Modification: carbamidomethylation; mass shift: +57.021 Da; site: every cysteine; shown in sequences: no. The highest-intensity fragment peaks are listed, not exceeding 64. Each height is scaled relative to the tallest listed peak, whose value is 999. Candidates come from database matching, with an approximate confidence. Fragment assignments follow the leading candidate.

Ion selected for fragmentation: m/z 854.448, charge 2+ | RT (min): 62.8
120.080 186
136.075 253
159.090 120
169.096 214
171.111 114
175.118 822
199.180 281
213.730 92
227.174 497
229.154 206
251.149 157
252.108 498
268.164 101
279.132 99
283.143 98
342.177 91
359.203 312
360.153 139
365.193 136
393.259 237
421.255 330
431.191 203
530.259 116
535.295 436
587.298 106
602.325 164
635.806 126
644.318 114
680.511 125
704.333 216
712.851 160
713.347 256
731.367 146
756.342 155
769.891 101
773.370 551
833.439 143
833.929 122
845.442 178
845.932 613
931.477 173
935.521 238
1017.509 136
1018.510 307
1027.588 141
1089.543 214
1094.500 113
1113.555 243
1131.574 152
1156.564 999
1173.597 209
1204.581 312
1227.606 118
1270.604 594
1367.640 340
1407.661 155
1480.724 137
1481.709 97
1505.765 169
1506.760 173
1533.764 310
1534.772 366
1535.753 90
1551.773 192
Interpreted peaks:
immonium F: 120.080
immonium W: 159.090
b2: 171.111
y1: 175.118
internal-IH: 251.149
internal-HN: 252.108
internal-IHN: 365.193
a4: 393.259
b4: 421.255
y7-NH3 2+: 530.259
b5: 535.295
y8 2+: 587.298
y9-NH3 2+: 635.806
y9 2+: 644.318
y10-NH3 2+: 704.333
y10 2+: 712.851
y10 2+ M+1: 713.347
y5-NH3: 756.342
y5: 773.370
precursor-H2O 2+: 845.442
precursor-NH3 2+: 845.932
b8: 935.521
y8-NH3: 1156.564
y8: 1173.597
y9-NH3: 1270.604
y10-NH3: 1407.661
a12: 1505.765
a12 M+1: 1506.760
b12: 1533.764
b12 M+1: 1534.772
Best hit: VAIHNPFRPWWER
Posterior probability: 0.99
Modifications: none
Theoretical neutral mass: 1706.8794 Da
Termini: one end was not made by the enzyme
Order not fixed by the main ion series: V1-A2, P6-R8, P9-E12

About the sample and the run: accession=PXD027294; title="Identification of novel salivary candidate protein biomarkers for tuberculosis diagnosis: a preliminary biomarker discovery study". Species: Homo sapiens. The sample: material: saliva. Proteolytic enzyme: trypsin. Mass spectrometer: Q Exactive. Fragmentation method: HCD.